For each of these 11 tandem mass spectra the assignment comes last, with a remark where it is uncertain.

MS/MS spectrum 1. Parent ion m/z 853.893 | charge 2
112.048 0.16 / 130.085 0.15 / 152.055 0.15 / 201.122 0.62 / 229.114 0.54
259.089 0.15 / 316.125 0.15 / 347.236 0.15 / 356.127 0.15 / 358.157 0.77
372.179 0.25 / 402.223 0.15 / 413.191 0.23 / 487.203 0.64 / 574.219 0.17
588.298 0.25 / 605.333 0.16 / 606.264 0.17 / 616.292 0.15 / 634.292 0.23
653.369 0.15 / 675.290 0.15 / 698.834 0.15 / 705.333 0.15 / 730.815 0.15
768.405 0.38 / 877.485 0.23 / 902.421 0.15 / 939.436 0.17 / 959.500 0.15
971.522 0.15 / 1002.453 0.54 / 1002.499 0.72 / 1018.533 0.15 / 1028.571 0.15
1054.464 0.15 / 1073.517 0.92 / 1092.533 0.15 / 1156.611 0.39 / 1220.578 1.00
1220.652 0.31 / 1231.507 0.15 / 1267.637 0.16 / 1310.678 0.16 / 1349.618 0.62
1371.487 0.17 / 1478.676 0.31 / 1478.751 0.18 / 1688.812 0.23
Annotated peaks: y8 1002.45 | y11 +EFA 1349.62 | y11²⁺ 675.29 | b2 +DL 229.11 | b3 +E 358.16 | b4 +E 487.20 | b10 1231.51 | y1-NH3 130.09 | y5-NH3 588.30 | y12-H2O²⁺ 730.82 | a2 201.12 | int LEE 372.18
ID: DLEEFAM[+15.9949]SYEESLK
Conf.: probable
PTMs: oxidation on M7

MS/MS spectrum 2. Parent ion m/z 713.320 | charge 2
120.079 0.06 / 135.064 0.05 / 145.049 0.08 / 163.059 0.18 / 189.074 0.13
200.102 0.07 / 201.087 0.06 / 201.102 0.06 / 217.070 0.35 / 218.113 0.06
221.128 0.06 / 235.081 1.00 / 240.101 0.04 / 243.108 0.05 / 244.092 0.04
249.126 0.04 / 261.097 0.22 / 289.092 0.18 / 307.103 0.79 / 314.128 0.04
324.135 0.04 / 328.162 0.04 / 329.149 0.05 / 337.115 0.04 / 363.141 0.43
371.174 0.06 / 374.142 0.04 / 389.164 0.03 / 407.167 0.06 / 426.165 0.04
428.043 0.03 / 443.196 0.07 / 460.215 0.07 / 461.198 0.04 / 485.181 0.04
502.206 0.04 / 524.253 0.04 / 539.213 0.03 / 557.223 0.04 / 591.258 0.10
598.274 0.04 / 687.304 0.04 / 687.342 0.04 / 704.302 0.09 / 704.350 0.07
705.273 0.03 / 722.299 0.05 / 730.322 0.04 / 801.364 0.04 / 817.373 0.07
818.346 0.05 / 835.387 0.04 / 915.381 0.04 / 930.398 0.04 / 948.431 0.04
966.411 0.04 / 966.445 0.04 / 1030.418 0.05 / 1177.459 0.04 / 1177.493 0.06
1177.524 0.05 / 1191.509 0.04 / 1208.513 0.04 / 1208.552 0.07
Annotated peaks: y2 +QA 218.11 | y4 +NQ 460.22 | y5 +M 591.26 | y6 +L 704.35 | b6 722.30 | b7 +L 835.39 | b8 +M 966.41 | b10 +NQ 1208.51 | y2-H2O 200.10 | y2-NH3 201.09 | y3-H2O 328.16 | y3-NH3 329.15 | y4-NH3 443.20 | y6-NH3 687.30 | y8-NH3 930.40 | y10-H2O 1177.52 | b3-H2O 314.13 | b4-H2O 461.20 | b6-NH3 705.27 | b7-H2O 817.37 | b7-NH3 818.35 | b8-H2O 948.43 | b10-NH3 1191.51 | p-H2O²⁺ 704.30 | int MNQQ 502.21 | imm(F) 120.08
ID: ETTFNELMNQQA
Conf.: probable
PTMs: none

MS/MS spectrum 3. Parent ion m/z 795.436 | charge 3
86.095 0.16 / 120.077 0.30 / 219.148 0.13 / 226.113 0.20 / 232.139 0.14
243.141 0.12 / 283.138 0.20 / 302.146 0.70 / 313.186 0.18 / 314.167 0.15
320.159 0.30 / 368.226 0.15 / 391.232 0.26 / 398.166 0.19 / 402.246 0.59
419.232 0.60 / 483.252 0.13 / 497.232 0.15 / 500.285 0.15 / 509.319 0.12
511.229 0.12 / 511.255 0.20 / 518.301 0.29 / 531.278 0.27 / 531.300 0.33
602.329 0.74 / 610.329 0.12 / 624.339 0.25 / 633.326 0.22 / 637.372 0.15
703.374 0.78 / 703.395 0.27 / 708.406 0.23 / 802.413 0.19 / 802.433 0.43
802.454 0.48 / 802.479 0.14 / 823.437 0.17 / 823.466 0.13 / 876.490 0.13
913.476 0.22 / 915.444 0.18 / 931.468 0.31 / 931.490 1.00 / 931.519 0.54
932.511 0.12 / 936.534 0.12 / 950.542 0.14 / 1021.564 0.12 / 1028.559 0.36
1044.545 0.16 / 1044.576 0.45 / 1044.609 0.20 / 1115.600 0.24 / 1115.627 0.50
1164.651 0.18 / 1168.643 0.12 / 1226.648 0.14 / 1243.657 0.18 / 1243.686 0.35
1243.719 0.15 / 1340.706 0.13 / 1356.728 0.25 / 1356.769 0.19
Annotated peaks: y2 +GR 232.14 | y4 +GI 402.25 | y6 +AE 602.33 | y7 +T 703.37 | y8 +V 802.43 | y9 +E 931.49 | y10 +I 1044.58 | y11 +A 1115.60 | y12 +Q 1243.66 | y13 +I 1356.77 | y17²⁺ 876.49 | b3 +ATF 320.16 | b4 +V 419.23 | b5 +V 518.30 | b6 +D 633.33 | b9 +PQG 915.44 | b10 +I 1028.56 | b13 +IQA 1340.71 | y9-H2O 913.48 | y12-NH3 1226.65 | b3-H2O 302.15 | b5-H2O 500.29 | a4 391.23 | int IQA 313.19 | int DPQG 398.17 | int PQGIIQ 637.37 | imm(L/I) 86.10
ID: ATFVVDPQGIIQAIEVTAEGIGR
Conf.: confident
PTMs: none

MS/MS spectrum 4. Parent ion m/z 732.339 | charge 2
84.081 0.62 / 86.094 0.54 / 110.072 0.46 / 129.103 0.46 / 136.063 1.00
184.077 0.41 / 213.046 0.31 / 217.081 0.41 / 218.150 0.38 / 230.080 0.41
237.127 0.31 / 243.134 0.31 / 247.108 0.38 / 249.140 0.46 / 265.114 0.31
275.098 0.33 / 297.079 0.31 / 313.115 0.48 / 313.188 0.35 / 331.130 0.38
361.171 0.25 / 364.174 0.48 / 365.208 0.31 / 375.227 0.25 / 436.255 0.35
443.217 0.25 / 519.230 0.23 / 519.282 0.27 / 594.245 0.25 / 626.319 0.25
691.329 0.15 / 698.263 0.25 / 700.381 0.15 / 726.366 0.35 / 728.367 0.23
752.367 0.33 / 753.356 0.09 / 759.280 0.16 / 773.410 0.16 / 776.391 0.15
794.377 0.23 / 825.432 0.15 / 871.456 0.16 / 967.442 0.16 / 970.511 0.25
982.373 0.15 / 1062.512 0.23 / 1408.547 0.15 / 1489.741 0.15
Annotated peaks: y2 +AK 218.15 | y4 +AF 436.26 | y6 +YE 728.37 | y8 +LE 970.51 | b2 +ND 230.08 | b3 +T 331.13 | y1-H2O 129.10 | b3-H2O 313.12 | imm(K-NH3) 84.08 | imm(L/I) 86.09
ID: NDTYLEYEAFAK
Conf.: probable
PTMs: none

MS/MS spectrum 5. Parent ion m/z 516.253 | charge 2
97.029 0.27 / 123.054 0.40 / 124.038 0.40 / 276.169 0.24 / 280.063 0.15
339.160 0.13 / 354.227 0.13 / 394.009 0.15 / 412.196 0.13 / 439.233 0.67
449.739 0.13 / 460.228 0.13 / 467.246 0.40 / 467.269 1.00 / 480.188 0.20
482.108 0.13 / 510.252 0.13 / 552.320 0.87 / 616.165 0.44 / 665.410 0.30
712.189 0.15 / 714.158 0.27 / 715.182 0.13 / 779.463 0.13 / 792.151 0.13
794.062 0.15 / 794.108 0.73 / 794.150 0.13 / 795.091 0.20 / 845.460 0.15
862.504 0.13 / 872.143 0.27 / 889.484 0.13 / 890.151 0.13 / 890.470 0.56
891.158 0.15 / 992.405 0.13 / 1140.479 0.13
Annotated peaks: y2 +TR 276.17 | y3 +Y 439.23 | y4 +L 552.32 | y5 +L 665.41 | b4 480.19 | p-H3PO4²⁺ 467.27
ID: AT[+79.9663]NLLYTR
Conf.: probable
PTMs: phosphorylation on T2

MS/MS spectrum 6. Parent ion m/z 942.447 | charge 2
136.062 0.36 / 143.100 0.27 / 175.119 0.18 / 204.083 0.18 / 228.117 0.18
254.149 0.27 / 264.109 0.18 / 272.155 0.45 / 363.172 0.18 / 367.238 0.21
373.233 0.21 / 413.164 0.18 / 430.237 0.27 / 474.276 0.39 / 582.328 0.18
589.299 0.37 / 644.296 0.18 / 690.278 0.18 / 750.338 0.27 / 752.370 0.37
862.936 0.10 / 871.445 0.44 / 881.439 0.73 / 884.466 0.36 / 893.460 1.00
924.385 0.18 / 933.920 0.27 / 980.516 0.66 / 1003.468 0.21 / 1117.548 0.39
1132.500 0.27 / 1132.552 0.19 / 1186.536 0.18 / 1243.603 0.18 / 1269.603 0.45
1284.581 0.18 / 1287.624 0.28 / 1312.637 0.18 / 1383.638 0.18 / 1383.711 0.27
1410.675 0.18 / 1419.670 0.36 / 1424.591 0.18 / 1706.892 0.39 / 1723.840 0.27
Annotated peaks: y1 +R 175.12 | y4 +TPT 474.28 | y5 +D 589.30 | y6 +Y 752.37 | y9 +HVE 1117.55 | y12 +NTS 1419.67 | b9 1003.47 | b10 +E 1132.50 | y10-H2O 1186.54 | y11-H2O 1287.62 | y11-H2O²⁺ 644.30 | b3-H3PO4 254.15 | b4-H3PO4 367.24 | b6-H3PO4 582.33 | b12-H3PO4 1312.64 | p-H3PO4²⁺ 893.46 | p-NH3²⁺ 933.92
ID: GIT[+79.9663]INTSHVEYDTPTR
Conf.: possible
Close rivals: GITINTS[+79.9663]HVEYDTPTR - unlikely; GITINT[+79.9663]SHVEYDTPTR - unlikely

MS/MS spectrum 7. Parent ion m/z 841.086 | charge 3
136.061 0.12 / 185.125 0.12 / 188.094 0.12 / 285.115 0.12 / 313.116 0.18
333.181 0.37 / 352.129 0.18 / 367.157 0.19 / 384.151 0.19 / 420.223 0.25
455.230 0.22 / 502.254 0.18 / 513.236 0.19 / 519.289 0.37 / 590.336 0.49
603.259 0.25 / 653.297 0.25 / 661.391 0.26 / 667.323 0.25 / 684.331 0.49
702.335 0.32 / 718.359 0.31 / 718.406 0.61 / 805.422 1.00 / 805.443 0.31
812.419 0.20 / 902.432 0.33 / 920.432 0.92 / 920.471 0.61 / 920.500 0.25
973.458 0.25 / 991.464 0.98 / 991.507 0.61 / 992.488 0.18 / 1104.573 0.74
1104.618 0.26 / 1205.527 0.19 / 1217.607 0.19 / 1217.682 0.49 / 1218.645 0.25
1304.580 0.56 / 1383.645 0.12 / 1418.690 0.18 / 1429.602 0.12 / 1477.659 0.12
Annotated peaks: y4 420.22 | y5 +V 519.29 | y6 +A 590.34 | y9 +SGA 805.42 | y11 +AD 991.46 | y12 +L 1104.57 | b8 702.34 | b10 +SM 920.43 | b14 1205.53 | b15 +V 1304.58 | y5-NH3 502.25 | y10-H2O 902.43 | y11-H2O 973.46 | b4-NH3 313.12 | b5-NH3 384.15 | b8-H2O 684.33
ID: NGGTATTVSMGNGGVLLADSGAAVSGTR
Conf.: probable
PTMs: none

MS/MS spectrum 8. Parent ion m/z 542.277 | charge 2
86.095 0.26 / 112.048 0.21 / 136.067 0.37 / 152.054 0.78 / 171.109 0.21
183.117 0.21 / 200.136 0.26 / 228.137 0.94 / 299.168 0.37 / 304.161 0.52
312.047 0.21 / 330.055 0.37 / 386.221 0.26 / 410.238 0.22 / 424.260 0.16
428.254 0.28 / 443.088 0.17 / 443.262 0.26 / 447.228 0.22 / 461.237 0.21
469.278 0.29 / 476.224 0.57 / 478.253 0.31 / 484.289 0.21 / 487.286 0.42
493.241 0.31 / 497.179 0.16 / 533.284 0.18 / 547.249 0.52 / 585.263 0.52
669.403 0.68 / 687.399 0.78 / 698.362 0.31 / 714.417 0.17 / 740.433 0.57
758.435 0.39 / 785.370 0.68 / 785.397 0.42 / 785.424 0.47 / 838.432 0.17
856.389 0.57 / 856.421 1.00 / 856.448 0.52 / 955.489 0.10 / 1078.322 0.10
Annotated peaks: y5 585.26 | y6 +L 698.36 | y7 +S 785.37 | y8 +A 856.42 | y9 +V 955.49 | y9²⁺ 478.25 | b3 +GAV 228.14 | b4 +A 299.17 | y5-H3PO4 487.29 | y7-H3PO4 687.40 | y8-H3PO4 758.44 | a3 200.14 | imm(L/I) 86.10
ID: GAVASLTS[+79.9663]VAK
Conf.: likely
Close rivals: GAVASLT[+79.9663]SVAK - unlikely

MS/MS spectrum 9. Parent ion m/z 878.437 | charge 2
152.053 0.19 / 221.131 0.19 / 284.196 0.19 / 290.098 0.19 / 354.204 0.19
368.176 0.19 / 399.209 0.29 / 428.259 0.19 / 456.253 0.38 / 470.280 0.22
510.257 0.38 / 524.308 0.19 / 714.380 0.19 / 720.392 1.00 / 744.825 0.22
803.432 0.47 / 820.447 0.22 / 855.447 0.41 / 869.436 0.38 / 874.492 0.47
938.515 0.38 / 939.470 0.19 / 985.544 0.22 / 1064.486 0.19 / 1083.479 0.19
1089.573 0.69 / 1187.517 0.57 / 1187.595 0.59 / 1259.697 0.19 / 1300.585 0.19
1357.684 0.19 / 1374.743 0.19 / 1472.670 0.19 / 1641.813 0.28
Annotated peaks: y4 510.26 | y6 +PL 720.39 | y10 1187.52 | y13 +DGI 1472.67 | b3 +LGI 284.20 | b5 +DG 456.25 | b9 855.45 | y7-H3PO4 803.43 | y9-NH3 1083.48 | y10-H3PO4 1089.57 | p-H2O²⁺ 869.44
ID: LGIDGISQAT[+79.9663]PLDTFK
Conf.: probable
PTMs: phosphorylation on T10

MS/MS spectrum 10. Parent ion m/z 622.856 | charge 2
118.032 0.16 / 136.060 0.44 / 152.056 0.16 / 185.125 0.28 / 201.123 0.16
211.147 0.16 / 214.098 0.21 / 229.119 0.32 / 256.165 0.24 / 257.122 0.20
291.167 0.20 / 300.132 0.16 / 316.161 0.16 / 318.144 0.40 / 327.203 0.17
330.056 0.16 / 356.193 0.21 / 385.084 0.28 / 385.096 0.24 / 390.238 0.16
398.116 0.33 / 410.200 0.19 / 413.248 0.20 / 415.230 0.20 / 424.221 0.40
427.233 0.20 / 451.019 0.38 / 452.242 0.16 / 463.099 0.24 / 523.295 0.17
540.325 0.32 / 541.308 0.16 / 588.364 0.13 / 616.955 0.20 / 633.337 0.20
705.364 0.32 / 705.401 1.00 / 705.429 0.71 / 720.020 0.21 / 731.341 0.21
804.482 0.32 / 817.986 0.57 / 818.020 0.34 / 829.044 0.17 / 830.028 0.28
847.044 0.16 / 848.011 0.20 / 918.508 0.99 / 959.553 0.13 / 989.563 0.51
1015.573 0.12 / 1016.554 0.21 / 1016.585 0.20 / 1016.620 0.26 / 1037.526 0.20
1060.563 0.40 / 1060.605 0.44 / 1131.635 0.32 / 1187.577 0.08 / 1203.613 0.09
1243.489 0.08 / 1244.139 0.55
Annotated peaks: y3 +SGK 291.17 | y4 +V 390.24 | y7 +PAF 705.40 | y9 +NV 918.51 | y11 +AA 1060.56 | y12 +A 1131.64 | b2 +IA 185.13 | b3 +A 256.17 | b4 +A 327.20 | b5-NH3 424.22 | b6-NH3 523.30 | int AANV 356.19
ID: IAAANVPAFVSGK
Conf.: confident
PTMs: none

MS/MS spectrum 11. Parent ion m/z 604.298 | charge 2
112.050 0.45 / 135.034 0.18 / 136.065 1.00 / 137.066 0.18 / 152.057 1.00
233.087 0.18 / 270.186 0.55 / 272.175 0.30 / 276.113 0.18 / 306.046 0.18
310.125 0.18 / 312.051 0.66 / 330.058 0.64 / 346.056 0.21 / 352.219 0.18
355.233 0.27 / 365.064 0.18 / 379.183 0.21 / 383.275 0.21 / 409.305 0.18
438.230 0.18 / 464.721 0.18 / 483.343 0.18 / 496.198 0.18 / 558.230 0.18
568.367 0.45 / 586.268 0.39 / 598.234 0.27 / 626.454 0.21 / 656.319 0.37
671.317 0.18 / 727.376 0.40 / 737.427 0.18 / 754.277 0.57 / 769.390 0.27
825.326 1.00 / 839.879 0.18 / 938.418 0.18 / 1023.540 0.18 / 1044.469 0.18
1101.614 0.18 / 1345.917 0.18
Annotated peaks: y2 +PR 272.18 | y4 +GS[+79.9663] 496.20 | y8 754.28 | y9 +A 825.33 | y10 +I 938.42 | b3 +VGL 270.19 | b4 +I 383.28 | y8-H3PO4 656.32
ID: VGLIAGSGGGS[+79.9663]PR
Conf.: possible
Close rivals: VGLIAGS[+79.9663]GGGSPR - unlikely

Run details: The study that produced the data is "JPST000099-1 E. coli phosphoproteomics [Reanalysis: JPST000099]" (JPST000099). organism=Escherichia coli. Proteins were cut into peptides with trypsin. Which instrument? TripleTOF 5600.